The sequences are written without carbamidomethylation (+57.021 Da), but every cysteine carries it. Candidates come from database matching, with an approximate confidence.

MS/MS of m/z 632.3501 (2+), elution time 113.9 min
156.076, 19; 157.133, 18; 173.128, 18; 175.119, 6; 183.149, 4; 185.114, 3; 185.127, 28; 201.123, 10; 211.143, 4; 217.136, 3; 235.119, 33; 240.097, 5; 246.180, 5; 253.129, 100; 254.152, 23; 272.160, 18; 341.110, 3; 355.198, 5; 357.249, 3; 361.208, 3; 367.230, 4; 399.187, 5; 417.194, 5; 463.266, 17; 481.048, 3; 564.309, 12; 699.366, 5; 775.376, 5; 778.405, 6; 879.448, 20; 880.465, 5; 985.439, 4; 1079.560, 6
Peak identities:
- y1, 156.076
- y2, 253.129
- y4, 463.266
- y5, 564.309
- y7, 778.405
- y8, 879.448
- y10, 1079.560
- b2, 185.127
- b3, 272.160
- y2-H2O, 235.119
- b3-H2O, 254.152
- b4-H2O, 367.230
- b9-H2O, 880.465
- a2, 157.133
- internal SI-CO, 173.128
- internal PI-CO, 183.149
- internal SI, 201.123
- internal PI, 211.143
- internal SITD, 417.194
Candidate: IASITDVTPIPH [99%]
Molecular formula: C57H94N14O18 | Theoretical neutral mass: 1262.6871 Da | Precursor mass error: -1.1 ppm | Backbone bonds with an ion: 8 of 11 | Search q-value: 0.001 | Taxon: Pseudomonas aeruginosa | Cleavage: one end was not made by the enzyme | Order taken from the database: I1-A2, D6-V7, P9-I10

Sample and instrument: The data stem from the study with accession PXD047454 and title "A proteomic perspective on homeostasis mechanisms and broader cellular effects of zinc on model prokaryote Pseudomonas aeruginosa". Sampled organism(s): Pseudomonas aeruginosa PAO1. Recorded for this sample: material: cells; medium: M9 minimal medium; time: 16 h (mid-log phase). The proteins underwent trypsin digestion. Which instrument? Q Exactive.